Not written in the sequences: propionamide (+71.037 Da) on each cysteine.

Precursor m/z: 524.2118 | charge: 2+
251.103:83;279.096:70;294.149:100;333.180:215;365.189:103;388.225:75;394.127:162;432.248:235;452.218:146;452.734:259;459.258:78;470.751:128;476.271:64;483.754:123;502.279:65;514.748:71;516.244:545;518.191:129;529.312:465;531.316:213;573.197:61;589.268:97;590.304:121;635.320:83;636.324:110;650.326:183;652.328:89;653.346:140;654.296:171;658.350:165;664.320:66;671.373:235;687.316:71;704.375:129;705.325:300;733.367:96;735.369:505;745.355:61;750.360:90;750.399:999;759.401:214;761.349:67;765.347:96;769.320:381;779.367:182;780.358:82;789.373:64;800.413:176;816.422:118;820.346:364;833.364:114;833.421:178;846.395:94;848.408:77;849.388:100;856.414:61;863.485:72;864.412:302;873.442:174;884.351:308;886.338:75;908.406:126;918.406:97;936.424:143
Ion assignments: 769.320 = y7, 884.351 = y8, 705.325 = y7-CH4SO, 654.296 = y6, 394.127 = b3, 452.218 = y4, 365.189 = y3, 294.149 = y2, 251.103 = a2, 459.258 = y5-CH4SO, 279.096 = b2
Candidate sequences:
- YDDMASAM(ox)K	high
Mass error: +4.0 ppm
Share of listed intensity explained: 18%
Bond coverage: 6 of 8
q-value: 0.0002
Protein's organism: Homo sapiens
Measured neutral mass: 1046.409 Da

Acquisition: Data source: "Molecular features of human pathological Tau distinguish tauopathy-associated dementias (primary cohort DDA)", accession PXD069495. The biological material was derived from Homo sapiens. Conditions of this sample: material: cerebral cortex; clinical group: chronic traumatic encephalopathy; extract: sarkosyl-insoluble fraction. Protein digestion was performed with trypsin. Acquisition was done on timsTOF Pro.